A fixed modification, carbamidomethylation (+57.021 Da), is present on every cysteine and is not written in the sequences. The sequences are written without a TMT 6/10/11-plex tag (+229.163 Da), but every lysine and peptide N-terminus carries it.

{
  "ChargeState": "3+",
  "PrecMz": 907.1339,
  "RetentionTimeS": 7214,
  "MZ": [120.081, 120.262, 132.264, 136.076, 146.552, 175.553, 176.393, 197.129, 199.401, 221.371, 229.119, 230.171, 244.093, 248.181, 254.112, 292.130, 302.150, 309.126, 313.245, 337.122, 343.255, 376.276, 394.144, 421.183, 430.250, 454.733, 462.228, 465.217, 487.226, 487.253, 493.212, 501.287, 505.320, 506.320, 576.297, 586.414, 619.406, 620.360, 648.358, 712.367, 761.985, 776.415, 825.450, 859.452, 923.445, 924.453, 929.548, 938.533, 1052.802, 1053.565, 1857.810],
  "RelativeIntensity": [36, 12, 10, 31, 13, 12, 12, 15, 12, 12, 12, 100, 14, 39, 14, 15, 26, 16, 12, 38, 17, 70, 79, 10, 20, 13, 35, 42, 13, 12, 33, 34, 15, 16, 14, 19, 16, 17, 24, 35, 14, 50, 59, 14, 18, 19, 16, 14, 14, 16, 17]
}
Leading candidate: AEAFQM[Oxidation]YQEAAQLDM[Oxidation]LLEK
Confidence: 0.90
Not ruled out: -
Modifications: oxidation on M6 and oxidation on M15
Calculated monoisotopic mass: 2718.3650 Da
Bond coverage: 7 of 18
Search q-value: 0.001
Source protein: Flotillin-1 (Flot1, O08917)
Taxon: Mus musculus
Neutral mass: 2718.380 Da
Stretches of unproven order: A1-E2, Y7-L17
Peak labels: 376.276 (y1) | 505.320 (y2) | 430.250 (b2) | 501.287 (b3) | 648.358 (b4) | 776.415 (b5) | 923.445 (b6) | 929.548 (y6-CH4SO) | 859.452 (b6-CH4SO) | 620.360 (a4) | 120.081 (F immonium) | 136.076 (Y immonium) | 230.171 (tag ion) | 924.453 (b6 isotope)

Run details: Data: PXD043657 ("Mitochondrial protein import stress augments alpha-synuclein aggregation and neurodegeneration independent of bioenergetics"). The sample was taken from Mus musculus. Experimental condition: material: spinal cord, Triton X-100 insoluble fraction; extract: 0.5% Triton X-100 insoluble fraction. Enzyme: trypsin. Spectra from Orbitrap Fusion Lumos.